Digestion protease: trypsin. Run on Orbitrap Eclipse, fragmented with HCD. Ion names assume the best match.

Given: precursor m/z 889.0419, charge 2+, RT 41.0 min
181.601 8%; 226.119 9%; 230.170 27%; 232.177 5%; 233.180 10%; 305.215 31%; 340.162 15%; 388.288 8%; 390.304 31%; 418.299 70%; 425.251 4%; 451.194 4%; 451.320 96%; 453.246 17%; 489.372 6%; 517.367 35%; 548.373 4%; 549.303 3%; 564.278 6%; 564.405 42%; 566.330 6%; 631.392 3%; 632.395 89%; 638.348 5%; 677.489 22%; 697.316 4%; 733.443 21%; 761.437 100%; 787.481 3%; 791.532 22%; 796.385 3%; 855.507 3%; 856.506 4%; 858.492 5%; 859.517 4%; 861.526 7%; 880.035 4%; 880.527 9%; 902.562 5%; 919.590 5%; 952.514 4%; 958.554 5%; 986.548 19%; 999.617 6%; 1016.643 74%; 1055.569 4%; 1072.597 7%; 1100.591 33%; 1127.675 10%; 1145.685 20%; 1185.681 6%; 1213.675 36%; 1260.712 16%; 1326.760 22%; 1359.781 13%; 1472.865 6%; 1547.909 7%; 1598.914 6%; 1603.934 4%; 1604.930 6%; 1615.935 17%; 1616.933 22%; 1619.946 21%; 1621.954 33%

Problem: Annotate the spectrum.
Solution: 451.320 is y1 +K[TMTpro] | 564.405 is y2 +I | 677.489 is y3 +L | 791.532 is y4 +N | 919.590 is y5 +Q | 1016.643 is y6 +P | 1145.685 is y7 +E | 1260.712 is y8 +D | 1359.781 is y9 +V | 418.299 is b1 +[TMTpro]-L | 517.367 is b2 +V | 632.395 is b3 +D | 761.437 is b4 +E | 858.492 is b5 +P | 986.548 is b6 +Q | 1100.591 is b7 +N | 1213.675 is b8 +L | 1326.760 is b9 +I | 902.562 is y5-NH3 | 999.617 is y6-NH3 | 1127.675 is y7-H2O | 390.304 is a1 | 489.372 is a2 | 733.443 is a4 | 958.554 is a6 | 1072.597 is a7 | 1185.681 is a8 | 880.035 is p-H2O²⁺ | 880.527 is p-NH3²⁺ | 226.119 is PQ internal | 340.162 is PQN internal | 453.246 is PQNL internal | 566.330 is PQNLI internal | 305.215 is intact tag

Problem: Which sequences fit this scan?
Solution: [TMTpro]-LVDEPQNLIK[TMTpro] [99%]

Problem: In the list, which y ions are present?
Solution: y1, y2, y3, y4, y5, y6, y7, y8 and y9.